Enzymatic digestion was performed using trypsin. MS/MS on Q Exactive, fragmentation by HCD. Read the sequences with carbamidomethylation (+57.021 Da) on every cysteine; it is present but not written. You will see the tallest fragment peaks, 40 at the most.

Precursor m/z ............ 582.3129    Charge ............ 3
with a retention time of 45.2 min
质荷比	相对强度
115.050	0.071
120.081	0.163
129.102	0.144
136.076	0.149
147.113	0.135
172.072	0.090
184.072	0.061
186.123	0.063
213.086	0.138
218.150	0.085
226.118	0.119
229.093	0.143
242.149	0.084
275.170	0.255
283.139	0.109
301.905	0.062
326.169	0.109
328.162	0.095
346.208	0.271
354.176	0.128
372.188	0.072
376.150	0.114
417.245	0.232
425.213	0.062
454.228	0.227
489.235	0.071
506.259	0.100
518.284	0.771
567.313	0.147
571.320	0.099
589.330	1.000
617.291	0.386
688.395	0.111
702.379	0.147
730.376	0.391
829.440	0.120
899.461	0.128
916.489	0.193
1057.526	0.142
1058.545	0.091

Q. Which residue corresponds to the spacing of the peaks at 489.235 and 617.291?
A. The interval measures 128.056 and matches glutamine (Q), residue mass 128.059.

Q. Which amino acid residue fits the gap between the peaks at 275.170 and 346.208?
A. The match is alanine (A): gap 71.038, residue mass 71.037.

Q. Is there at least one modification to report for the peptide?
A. No, none to report.

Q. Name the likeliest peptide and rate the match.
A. YPDLQIVGGNVATAAGAK
Match probability: 0.99
Close rivals: none

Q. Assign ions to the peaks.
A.
y7 589.330
b6 730.376
b5 617.291
y4 346.208
y3 275.170
y5 417.245
int PDLQ 454.228
y11 916.489
imm(Y) 136.076
int PDLQI 567.313
a6 702.379
y1-18 129.102
int GGN 229.093
b10 1057.526
int PD 213.086
y1 147.113
y11-17 899.461
b7 829.440
b3 376.150
y8 688.395
int PDL 326.169
y7-18 571.320
int VGGN 328.162
int GN 172.072
y2 218.150
int LQ 242.149
int GG 115.050
b4 489.235

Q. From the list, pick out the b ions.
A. b3, b4, b5, b6, b7 and b10.